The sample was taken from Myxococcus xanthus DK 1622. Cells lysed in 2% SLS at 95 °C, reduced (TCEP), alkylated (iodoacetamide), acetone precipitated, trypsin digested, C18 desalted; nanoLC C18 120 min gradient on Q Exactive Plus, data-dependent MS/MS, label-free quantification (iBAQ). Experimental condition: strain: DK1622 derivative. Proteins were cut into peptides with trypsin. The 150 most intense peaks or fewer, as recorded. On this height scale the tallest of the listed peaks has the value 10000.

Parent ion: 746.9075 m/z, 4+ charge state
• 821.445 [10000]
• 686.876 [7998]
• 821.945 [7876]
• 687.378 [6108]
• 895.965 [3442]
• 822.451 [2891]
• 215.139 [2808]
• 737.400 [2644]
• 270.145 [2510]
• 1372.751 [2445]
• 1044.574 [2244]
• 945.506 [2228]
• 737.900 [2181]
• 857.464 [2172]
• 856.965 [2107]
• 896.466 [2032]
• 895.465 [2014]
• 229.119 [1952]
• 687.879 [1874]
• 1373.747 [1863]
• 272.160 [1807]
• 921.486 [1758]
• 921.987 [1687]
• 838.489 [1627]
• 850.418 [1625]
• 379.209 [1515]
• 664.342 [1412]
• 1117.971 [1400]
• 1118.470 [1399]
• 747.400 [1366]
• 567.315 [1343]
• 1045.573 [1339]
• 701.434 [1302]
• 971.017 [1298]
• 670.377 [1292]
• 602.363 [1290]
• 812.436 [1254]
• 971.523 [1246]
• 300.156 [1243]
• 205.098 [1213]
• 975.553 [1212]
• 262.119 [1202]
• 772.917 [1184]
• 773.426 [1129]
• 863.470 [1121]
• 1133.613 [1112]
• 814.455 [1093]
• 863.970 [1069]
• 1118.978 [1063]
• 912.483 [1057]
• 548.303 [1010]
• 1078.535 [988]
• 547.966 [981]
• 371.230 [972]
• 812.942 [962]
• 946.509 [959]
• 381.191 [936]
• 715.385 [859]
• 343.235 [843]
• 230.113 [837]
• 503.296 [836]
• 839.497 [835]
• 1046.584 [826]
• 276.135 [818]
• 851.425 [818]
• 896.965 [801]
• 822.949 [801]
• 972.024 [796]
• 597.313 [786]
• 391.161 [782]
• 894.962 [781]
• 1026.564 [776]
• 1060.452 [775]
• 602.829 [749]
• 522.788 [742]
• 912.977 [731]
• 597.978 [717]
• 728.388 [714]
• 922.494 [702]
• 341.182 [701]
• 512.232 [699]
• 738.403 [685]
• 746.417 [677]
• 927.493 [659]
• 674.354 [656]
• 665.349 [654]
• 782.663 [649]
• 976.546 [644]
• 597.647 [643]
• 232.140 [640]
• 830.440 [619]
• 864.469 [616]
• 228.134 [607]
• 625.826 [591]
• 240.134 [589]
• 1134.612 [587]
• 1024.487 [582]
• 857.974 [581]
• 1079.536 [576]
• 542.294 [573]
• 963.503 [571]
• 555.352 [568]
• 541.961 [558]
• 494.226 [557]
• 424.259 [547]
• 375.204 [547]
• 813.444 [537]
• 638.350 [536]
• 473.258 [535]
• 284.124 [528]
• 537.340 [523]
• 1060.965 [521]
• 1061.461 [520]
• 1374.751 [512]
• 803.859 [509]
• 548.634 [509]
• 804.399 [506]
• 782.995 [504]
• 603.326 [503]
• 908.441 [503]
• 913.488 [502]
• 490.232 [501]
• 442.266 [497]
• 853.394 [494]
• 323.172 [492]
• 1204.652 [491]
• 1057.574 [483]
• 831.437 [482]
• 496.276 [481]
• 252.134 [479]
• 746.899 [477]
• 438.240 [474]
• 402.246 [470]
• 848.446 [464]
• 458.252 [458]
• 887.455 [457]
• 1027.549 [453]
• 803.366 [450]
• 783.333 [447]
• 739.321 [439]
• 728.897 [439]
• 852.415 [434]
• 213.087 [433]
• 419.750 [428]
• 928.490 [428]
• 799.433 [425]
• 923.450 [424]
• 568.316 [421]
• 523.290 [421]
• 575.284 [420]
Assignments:
- b2, 215.139
- internal-QV, 228.134
- internal-LD, 229.119
- internal-AAS, 230.113
- y2, 232.140
- internal-APA, 240.134
- internal-PAT-H2O, 252.134
- internal-PAT, 270.145
- b3, 272.160
- internal-FQ, 276.135
- internal-ALD, 300.156
- internal-APAT, 341.182
- a4, 343.235
- b4, 371.230
- internal-FQV, 375.204
- internal-DFQ, 391.161
- y4, 402.246
- y8^2, 419.750
- b5-H2O, 424.259
- b5, 442.266
- y14^3, 458.252
- internal-DFQV, 490.232
- y5, 503.296
- b6-H2O, 537.340
- y17^3, 547.966
- y17^3 isotope, 548.303
- y17^3 2nd isotope, 548.634
- b6, 555.352
- y11^2, 567.315
- y6, 602.363
- y12^2, 602.829
- y12^2 isotope, 603.326
- y13^2, 638.350
- b7, 670.377
- y14^2, 686.876
- y14^2 isotope, 687.378
- y14^2 2nd isotope, 687.879
- y7, 701.434
- y15-H2O^2, 728.388
- y15^2, 737.400
- y15^2 isotope, 737.900
- y15^2 2nd isotope, 738.403
- y16^2, 772.917
- b8-H2O, 799.433
- y17-H2O^2, 812.436
- y17-H2O^2 isotope, 812.942
- y17-H2O^2 2nd isotope, 813.444
- y17^2, 821.445
- y17^2 isotope, 821.945
- y17^2 2nd isotope, 822.451
- y17^2 3rd isotope, 822.949
- y8, 838.489
- y8 isotope, 839.497
- y25^3, 848.446
- y18^2, 856.965
- y18^2 isotope, 857.464
- y18^2 2nd isotope, 857.974
- y19-H2O^2, 912.483
- y19-H2O^2 isotope, 912.977
- y19^2, 921.486
- y19^2 isotope, 921.987
- y19^2 2nd isotope, 922.494
- b9-H2O, 927.493
- b9-H2O isotope, 928.490
- b9, 945.506
- b9 isotope, 946.509
- y20^2, 971.017
- y20^2 isotope, 971.523
- y20^2 2nd isotope, 972.024
- y9, 975.553
- b10-H2O, 1026.564
- b10-NH3, 1027.549
- b10, 1044.574
- b10 isotope, 1045.573
- b10 2nd isotope, 1046.584
- y11, 1133.613
- y11 isotope, 1134.612
- y12, 1204.652
- y14, 1372.751
- y14 isotope, 1373.747
- y14 2nd isotope, 1374.751
Matches:
1. TLGVALDFQVVEAPATPAASAHHVVTAVGR [99%]
Mods: none
Explained intensity: 68%
Backbone bonds with an ion: 24 of 29
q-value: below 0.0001
From protein: Phosphoserine phosphatase (serB, Q1DDC4)
Location: 72-101
Species: Myxococcus xanthus
Order not shown by the fragments: T1-L2, F8-Q9, S20-A21, A27-V28, G29-R30
Probably mixed in: GFGFITQDGGGEDVFC(cam)HHTAINMDGFR, charge 4, m/z 747.08; its peaks: b2 205.098, b3 262.119, y3 379.209, y6 739.321, y9 1024.487